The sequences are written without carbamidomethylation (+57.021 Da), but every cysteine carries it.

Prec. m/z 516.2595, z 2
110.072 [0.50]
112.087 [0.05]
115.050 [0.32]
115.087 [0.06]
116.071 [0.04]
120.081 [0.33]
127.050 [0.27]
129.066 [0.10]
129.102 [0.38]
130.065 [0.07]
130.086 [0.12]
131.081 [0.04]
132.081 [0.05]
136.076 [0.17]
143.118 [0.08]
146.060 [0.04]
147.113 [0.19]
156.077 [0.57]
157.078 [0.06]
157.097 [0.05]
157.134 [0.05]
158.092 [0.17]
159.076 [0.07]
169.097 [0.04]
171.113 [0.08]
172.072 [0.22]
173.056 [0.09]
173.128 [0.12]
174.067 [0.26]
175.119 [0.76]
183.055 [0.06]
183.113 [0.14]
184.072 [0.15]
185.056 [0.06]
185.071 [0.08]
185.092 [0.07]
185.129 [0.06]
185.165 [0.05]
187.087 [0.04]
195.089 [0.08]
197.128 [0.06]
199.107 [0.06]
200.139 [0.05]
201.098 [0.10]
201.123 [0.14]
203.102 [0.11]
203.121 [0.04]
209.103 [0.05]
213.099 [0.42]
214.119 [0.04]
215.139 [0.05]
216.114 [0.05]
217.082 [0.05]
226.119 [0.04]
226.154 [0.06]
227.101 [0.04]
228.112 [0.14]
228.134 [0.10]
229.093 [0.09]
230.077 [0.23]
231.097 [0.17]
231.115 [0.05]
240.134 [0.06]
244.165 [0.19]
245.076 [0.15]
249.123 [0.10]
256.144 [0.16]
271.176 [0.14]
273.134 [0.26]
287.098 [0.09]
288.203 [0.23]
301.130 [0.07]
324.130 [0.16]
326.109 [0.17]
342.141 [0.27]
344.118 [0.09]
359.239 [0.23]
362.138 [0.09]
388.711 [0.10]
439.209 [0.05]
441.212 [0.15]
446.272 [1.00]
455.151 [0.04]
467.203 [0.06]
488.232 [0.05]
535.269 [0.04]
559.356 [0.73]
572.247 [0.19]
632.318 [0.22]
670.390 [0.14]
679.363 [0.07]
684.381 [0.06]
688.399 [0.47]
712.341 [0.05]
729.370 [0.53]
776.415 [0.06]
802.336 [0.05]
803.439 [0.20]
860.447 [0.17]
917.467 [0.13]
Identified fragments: 112.09: imm(R-NH3); 115.05: b2; 158.09: y1-NH3; 172.07: b3; 175.12: y1; 201.10: a4; 229.09: b4; 230.08: GGD internal; 271.18: y2-NH3; 287.10: GGGD internal; 288.20: y2; 326.11: b5-H2O; 344.12: b5; 359.24: y3; 446.27: y4; 455.15: b6-H2O; 559.36: y5; 670.39: y6-H2O; 688.40: y6; 860.45: y8; 917.47: y9
Proposed peptide: GGGGDELSALR
How sure: 0.99
Elemental formula: C41H70N14O17
Monoisotopic mass: 1030.5043 Da
Error: +0.1 ppm
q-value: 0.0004

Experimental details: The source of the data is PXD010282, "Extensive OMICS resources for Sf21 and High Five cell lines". Organisms in this study: Spodoptera frugiperda and Trichoplusia ni. Sample conditions: strain: Sf21; material: cells; extract: tryptic peptides, high pH reversed-phase prefractionated; method: MaxQuant Andromeda peak list, HCD FTMS. Proteolysis: trypsin. Charge deconvolution was applied to those fragments whose charge was readable.